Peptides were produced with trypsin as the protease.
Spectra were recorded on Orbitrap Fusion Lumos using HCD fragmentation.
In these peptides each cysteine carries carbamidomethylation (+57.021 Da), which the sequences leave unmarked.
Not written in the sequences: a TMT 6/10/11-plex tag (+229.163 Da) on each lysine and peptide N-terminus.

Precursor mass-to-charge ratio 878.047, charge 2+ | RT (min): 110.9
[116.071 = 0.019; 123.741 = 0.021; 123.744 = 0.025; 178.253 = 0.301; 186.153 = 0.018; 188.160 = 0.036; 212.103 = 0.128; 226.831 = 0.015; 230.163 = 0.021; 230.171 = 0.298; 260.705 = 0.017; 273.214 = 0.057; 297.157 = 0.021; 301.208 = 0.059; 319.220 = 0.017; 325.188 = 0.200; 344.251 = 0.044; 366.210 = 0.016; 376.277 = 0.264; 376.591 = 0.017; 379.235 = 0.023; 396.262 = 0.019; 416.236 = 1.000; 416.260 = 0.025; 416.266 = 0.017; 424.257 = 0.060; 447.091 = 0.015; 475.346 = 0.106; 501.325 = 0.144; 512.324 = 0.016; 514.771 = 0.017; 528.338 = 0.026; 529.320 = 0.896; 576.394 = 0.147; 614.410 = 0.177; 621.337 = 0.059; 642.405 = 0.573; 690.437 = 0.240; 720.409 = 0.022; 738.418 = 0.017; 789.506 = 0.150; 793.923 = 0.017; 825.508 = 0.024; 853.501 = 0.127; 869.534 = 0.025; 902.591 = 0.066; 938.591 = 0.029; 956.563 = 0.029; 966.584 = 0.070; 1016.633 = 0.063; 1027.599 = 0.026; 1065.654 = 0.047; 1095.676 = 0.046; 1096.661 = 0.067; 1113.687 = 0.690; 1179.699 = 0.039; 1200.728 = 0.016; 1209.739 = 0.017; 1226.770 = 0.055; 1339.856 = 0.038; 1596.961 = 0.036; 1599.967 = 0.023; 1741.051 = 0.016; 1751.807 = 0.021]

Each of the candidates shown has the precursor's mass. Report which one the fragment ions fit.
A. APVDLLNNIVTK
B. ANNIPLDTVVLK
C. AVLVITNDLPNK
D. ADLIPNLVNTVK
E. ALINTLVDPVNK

D, namely ADLIPNLVNTVK. Number of matched b and y ions: 4 for A, 4 for B, 2 for C, 18 for D and 2 for E.

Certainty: 0.99
Fragment annotation:
- 376.28: y1+
- 475.35: y2+
- 576.39: y3+
- 690.44: y4+
- 789.51: y5+
- 902.59: y6+
- 1016.63: y7+
- 1113.69: y8+
- 1226.77: y9+
- 1339.86: y10+
- 301.21: b1+
- 416.24: b2+
- 529.32: b3+
- 642.41: b4+
- 853.50: b6+
- 966.58: b7+
- 1065.65: b8+
- 1179.70: b9+
- 1095.68: y8-H2O+
- 1096.66: y8-NH3+
- 1209.74: y9-NH3+
- 273.21: a1+
- 501.33: a3+
- 614.41: a4+
- 825.51: a6+
- 938.59: a7+
- 869.53: precursor-NH3++
- 212.10: int PN
- 325.19: int IPN
- 424.26: int PNLV
- 230.17: intact tag